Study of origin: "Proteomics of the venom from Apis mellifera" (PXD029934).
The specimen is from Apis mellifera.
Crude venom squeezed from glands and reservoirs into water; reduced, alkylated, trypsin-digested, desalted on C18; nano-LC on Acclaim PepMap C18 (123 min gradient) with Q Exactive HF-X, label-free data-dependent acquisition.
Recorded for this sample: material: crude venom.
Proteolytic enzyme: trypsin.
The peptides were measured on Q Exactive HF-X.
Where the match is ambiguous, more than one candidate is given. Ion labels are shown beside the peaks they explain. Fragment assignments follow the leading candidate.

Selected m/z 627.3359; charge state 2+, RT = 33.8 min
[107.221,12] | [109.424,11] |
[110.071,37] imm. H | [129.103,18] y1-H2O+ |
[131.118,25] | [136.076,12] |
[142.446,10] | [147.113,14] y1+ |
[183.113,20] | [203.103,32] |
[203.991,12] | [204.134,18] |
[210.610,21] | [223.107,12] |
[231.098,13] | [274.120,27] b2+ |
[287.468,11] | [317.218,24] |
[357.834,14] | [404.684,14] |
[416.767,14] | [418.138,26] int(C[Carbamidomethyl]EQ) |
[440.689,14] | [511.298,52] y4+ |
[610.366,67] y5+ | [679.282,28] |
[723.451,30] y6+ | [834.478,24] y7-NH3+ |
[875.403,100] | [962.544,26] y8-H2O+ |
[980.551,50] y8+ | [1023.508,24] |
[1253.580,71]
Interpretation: LC[Carbamidomethyl]EQLVGH[Carbamidomethyl]LK
Est. probability: 40%
Could also be: LC[Carbamidomethyl]EQLVGHLK[Carbamidomethyl] (prob. 10%)